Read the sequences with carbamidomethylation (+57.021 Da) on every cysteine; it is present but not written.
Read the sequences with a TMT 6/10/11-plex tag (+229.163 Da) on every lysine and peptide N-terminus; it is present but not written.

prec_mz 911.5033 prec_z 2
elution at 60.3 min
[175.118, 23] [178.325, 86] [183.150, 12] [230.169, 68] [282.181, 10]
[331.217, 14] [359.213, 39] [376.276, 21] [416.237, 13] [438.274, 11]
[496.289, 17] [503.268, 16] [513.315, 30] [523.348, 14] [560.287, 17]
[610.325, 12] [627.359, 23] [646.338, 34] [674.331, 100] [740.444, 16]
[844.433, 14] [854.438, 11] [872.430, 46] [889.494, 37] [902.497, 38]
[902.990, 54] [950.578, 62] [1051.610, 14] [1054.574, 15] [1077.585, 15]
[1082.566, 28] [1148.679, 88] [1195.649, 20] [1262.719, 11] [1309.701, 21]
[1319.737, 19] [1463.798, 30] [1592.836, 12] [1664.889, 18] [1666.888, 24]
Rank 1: EGSGNPTPLINPLAGR, 99%
Chemical formula: C76[13C]4H133N22[15N]O25; Mass error: -1.5 ppm; Matched intensity: 77%; Bond coverage: 10 of 15; Protein: CCR4-NOT transcription complex subunit 2 (CNOT2, Q9NZN8); Neutral mass: 1820.992 Da; Order not shown by the fragments: P6-T7, P8-L9, P12-G15
Ion assignments: 175.118 = y1, 230.169 = cleaved tag, 282.181 = internal-PLA, 331.217 = a1, 359.213 = b1, 416.237 = b2, 438.274 = internal-PLIN, 496.289 = y5-17, 503.268 = b3, 513.315 = y5, 560.287 = b4, 610.325 = y6-17, 627.359 = y6, 646.338 = a5, 674.331 = b5, 740.444 = y7, 844.433 = a7, 872.430 = b7, 902.497 = precursor-18(2+), 902.990 = precursor-17(2+), 950.578 = y9, 1054.574 = a9, 1082.566 = b9, 1148.679 = y11, 1195.649 = b10, 1262.719 = y12, 1309.701 = b11, 1319.737 = y13, 1463.798 = y15

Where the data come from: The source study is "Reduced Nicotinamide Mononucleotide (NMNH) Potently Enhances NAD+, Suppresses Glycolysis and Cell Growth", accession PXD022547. The sample under study is from Homo sapiens. Recorded for this sample: material: cultured cells. Proteins were subjected to digestion with trypsin. Precursors were fragmented using HCD; instrument: Orbitrap Fusion Lumos.